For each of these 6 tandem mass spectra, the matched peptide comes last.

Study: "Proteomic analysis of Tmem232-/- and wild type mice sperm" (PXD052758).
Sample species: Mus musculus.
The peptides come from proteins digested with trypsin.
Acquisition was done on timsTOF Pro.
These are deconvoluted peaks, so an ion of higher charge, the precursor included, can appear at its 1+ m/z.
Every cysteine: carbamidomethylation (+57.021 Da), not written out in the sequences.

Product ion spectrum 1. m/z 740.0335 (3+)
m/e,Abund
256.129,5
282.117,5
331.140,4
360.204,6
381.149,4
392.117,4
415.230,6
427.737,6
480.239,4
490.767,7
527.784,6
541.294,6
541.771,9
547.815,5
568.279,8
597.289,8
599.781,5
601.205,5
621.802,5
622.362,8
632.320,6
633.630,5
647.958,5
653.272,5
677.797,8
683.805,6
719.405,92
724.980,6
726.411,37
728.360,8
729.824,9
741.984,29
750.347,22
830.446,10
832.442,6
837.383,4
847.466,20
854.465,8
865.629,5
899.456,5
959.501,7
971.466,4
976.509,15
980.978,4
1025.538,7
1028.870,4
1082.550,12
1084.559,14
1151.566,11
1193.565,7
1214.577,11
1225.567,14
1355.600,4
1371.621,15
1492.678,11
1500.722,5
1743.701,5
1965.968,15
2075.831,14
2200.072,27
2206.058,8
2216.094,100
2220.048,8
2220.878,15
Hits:
- LLRDEVQGNGCEQPSFQIK (confidence 0.90)
Intensity explained: 44%
Bond coverage: 8 of 18
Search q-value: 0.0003
From protein: Heat shock protein beta-9 (Hspb9, Q9DAM3)
Protein positions: 42-60
Explained peaks:
360.204	y6 2+
415.230	y7-H2O 2+
427.737	b7 2+
480.239	y8-NH3 2+
597.289	y10 2+
621.802	b11 2+
622.362	y5
677.797	b12-NH3 2+
719.405	y6
726.411	b6
750.347	b13 2+
830.446	y7-NH3
847.466	y7
854.465	b7
959.501	y8-NH3
976.509	y8
1025.538	b9
1082.550	b10
1193.565	y10
1225.567	b11-NH3
1371.621	b12
1492.678	y13

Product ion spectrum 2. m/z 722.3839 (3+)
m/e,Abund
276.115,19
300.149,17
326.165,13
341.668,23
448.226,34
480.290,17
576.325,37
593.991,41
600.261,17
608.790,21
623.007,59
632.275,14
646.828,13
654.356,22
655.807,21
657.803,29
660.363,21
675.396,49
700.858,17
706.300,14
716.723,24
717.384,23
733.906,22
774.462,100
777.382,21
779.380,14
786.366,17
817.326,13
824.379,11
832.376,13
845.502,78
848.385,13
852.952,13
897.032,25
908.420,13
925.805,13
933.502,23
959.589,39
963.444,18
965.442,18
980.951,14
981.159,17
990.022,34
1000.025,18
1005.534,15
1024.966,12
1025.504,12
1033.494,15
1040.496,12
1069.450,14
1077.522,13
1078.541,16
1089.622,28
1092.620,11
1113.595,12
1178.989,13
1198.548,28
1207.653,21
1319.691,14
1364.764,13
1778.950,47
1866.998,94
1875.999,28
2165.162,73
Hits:
- GELSGDFEKLMLAVVKCIR (confidence 0.99)
Intensity explained: 31%
Bond coverage: 11 of 18
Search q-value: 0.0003
Explained peaks:
448.226	y3
576.325	y4
660.363	y17 3+
675.396	y5
706.300	b7
716.723	precursor-NH3 3+
774.462	y6
817.326	b8-H2O
845.502	y7
852.952	y14-NH3 2+
933.502	y16 2+
963.444	b9
1089.622	y9
1778.950	y15

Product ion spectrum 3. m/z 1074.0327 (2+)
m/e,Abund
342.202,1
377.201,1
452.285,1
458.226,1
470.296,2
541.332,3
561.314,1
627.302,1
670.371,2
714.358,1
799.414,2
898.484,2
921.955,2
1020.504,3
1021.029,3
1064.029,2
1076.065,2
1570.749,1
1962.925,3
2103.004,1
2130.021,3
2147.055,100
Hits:
- ALEKVEEVEEDSEVLATEK (confidence 0.90)
Intensity explained: 84%
Bond coverage: 7 of 18
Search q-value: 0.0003
From protein: A-kinase anchor protein 12 (Akap12, Q9WTQ5)
Protein positions: 1048-1066
Explained peaks:
377.201	y3
541.332	b5
561.314	y5
627.302	b11-H2O 2+
670.371	b6
799.414	b7
898.484	b8
1962.925	y17
2147.055	precursor

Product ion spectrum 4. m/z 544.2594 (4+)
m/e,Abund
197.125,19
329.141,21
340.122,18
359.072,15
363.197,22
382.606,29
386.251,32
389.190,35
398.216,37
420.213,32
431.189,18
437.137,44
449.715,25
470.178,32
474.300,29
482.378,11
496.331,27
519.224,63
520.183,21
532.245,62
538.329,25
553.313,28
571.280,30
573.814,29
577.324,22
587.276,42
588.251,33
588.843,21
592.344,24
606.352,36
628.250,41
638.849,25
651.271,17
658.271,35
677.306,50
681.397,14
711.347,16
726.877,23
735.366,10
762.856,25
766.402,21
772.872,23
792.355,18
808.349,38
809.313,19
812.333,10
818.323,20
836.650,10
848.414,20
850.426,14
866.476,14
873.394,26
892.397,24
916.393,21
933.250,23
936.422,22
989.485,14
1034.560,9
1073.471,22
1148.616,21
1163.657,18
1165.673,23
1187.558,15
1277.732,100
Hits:
- IM[Oxidation]QDKDQLIHQMQEGTSR (confidence 0.90)
Intensity explained: 18%
Bond coverage: 7 of 17
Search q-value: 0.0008
From protein: Tektin-5 (Tekt5, G5E8A8)
Protein positions: 123-140
Explained peaks:
363.197	y3
389.190	b3
420.213	y4
532.245	y5-NH3
677.306	y6
762.856	y13-H2O 2+
808.349	y7
936.422	y8
1073.471	y9

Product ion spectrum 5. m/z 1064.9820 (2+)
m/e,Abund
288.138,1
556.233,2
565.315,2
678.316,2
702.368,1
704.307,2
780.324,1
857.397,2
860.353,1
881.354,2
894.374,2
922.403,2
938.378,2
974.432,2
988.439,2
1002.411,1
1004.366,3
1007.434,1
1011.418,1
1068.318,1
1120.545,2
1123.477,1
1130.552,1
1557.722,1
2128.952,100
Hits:
- GVMMHHSNLIAGMTGQCER (confidence 0.90)
Intensity explained: 81%
Bond coverage: 7 of 18
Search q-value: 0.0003
From protein: Long-chain-fatty-acid--CoA ligase 4 (Acsl4, Q9QUJ7)
Protein positions: 287-305
Explained peaks:
288.138	b3
556.233	b5
780.324	b7
881.354	y7
894.374	b8
938.378	y8
1120.545	b10
2128.952	precursor

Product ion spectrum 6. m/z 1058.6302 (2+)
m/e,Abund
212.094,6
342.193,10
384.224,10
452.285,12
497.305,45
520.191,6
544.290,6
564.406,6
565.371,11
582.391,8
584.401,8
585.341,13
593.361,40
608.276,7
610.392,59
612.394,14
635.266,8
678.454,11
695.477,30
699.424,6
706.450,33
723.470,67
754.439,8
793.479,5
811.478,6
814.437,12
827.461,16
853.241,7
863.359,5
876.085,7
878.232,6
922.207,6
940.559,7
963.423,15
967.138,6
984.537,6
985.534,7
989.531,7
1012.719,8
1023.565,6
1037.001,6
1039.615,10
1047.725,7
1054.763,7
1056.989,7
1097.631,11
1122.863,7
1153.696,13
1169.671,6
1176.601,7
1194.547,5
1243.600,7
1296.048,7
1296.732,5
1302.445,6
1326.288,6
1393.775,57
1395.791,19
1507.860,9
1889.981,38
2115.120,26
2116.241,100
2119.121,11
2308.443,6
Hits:
- IGNLVLLPGAALGIGLTPEAAR (confidence 0.90)
Intensity explained: 52%
Bond coverage: 7 of 21
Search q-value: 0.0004
From protein: FGGY carbohydrate kinase domain-containing protein (Fggy, A2AJL3)
Protein positions: 224-245
Explained peaks:
384.224	internal-GNLV
497.305	b5
582.391	a6
593.361	b6-NH3
610.392	b6
695.477	a7
706.450	b7-NH3
723.470	b7
814.437	y8
984.537	y10
985.534	y10 M+1
1097.631	y11
1296.732	y14
1393.775	y15
2116.241	precursor